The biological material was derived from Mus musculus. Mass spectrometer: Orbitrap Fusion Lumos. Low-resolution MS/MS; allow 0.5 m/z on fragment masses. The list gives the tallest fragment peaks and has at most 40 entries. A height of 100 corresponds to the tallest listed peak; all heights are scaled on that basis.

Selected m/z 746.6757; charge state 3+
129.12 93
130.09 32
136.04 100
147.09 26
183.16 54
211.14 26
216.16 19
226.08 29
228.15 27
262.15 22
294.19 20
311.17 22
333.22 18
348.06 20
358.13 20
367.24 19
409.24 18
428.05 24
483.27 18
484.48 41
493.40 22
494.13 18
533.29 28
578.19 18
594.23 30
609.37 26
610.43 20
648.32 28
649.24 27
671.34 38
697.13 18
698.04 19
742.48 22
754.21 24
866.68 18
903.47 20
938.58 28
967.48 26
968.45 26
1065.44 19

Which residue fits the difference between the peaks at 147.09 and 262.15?
gap=115.06; residue=aspartate (D); residue mass=115.03

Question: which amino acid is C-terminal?
Lysine, written K.

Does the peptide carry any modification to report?
Yes - phosphorylation on T3 and phosphorylation on S6.

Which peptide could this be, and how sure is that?
VQT(+79.97)PQS(+79.97)PHQHPVAPGAIADK
Match confidence: very strong, 99%

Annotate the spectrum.
129.12: y1-H2O | 147.09: y1 | 211.14: b2-NH3 | 228.15: b2 | 262.15: y2 | 311.17: b3-H3PO4 | 333.22: y3 | 409.24: b3 | 533.29: b9-H3PO4++ | 671.34: y7 | 698.04: b19+++ | 742.48: y8 | 866.68: y17-H3PO4++ or y16++ | 938.58: y10 | 1065.44: b9-H3PO4